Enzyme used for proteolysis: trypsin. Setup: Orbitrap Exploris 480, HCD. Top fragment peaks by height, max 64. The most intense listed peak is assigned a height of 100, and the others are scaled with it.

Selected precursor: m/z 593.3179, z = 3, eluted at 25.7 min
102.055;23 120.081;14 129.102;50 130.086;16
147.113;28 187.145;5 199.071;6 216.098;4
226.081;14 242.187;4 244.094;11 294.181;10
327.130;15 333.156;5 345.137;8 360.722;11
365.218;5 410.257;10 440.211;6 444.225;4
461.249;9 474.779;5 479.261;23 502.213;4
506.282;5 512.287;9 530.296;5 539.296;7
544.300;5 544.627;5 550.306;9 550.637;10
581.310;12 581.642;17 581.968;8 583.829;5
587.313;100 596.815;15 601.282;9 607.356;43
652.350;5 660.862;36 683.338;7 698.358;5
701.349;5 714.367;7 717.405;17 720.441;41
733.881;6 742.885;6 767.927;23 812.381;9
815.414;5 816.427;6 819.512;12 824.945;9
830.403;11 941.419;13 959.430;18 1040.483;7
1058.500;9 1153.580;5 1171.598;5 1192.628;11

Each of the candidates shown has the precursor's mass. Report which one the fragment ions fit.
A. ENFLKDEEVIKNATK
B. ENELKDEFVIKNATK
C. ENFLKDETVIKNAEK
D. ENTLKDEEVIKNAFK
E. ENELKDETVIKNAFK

D - ENTLKDEEVIKNAFK. Ion matches (b and y): 5 for A, 5 for B, 5 for C, 25 for D and 17 for E.

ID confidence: almost certain, 99%
Ion assignments:
* 102.06 = a1
* 120.08 = immonium F
* 129.10 = y1-H2O
* 130.09 = y1-NH3
* 147.11 = y1
* 216.10 = a2
* 226.08 = b2-H2O
* 242.19 = int. LK
* 244.09 = b2
* 294.18 = y2
* 327.13 = b3-H2O
* 333.16 = int. NAF
* 345.14 = b3
* 360.72 = y6 2+
* 365.22 = y3
* 410.26 = y7 2+
* 440.21 = b4-H2O
* 461.25 = y4-H2O
* 474.78 = y8 2+
* 479.26 = y4
* 502.21 = int. KDEE
* 512.29 = y13 3+
* 530.30 = y9-H2O 2+
* 539.30 = y9 2+
* 550.31 = y14 3+
* 550.64 = y14 3+ isotope
* 587.31 = p-H2O 3+
* 596.82 = y10 2+
* 607.36 = y5
* 652.35 = y11-NH3 2+
* 660.86 = y11 2+
* 683.34 = b6-H2O
* 698.36 = b12-H2O 2+
* 701.35 = b6
* 717.41 = y12 2+
* 720.44 = y6
* 733.88 = b13-H2O 2+
* 742.89 = b13 2+
* 767.93 = y13 2+
* 812.38 = b7-H2O
* 816.43 = b14 2+
* 819.51 = y7
* 824.95 = y14 2+
* 941.42 = b8-H2O
* 959.43 = b8
* 1040.48 = b9-H2O
* 1058.50 = b9
* 1153.58 = b10-H2O
* 1171.60 = b10
* 1192.63 = y10